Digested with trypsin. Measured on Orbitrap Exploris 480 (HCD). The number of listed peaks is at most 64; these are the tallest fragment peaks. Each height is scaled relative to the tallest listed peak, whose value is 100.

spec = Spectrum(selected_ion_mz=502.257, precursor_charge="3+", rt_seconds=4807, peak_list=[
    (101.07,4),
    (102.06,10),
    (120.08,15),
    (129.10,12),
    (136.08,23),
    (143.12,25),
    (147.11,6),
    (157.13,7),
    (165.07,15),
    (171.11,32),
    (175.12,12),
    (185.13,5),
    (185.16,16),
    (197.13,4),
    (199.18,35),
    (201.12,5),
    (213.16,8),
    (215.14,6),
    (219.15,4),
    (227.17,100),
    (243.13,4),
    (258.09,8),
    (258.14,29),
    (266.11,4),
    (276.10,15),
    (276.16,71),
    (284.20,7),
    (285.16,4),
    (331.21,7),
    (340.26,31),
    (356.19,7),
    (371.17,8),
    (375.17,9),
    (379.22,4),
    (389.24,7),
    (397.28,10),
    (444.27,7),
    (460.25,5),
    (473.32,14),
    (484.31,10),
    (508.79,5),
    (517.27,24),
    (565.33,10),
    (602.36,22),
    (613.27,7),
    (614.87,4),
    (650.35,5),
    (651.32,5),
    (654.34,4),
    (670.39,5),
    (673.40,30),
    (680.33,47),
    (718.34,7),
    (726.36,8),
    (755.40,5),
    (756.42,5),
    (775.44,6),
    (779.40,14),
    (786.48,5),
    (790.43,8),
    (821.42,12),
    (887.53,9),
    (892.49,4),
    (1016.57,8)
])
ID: AVNAPC(cam)IVYGEVGR
How sure: 99%
PTMs: carbamidomethylation on C6 | Formula: C65H105N19O20S | Calculated mass: 1503.7504 Da | Explained intensity: 27% | Bonds covered: 10 of 13 | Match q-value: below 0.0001
Peak assignments:
175.12 → y1
331.21 → y3
460.25 → y4
517.27 → y5
680.33 → y6
779.40 → y7
892.49 → y8
171.11 → b2
285.16 → b3
356.19 → b4
613.27 → b6
726.36 → b7
143.12 → a2
371.17 → internal PC(cam)I
102.06 → Imm-E
136.08 → Imm-Y
Apparently also in the isolation window: M(ox)QVIETLAEGLKR, 3+, precursor 501.94. Ions: b2 276.10, b3 375.17, y4 473.32, y5 602.36, y6 673.40, b6 718.34, y7 786.48, y8 887.53, y9 1016.57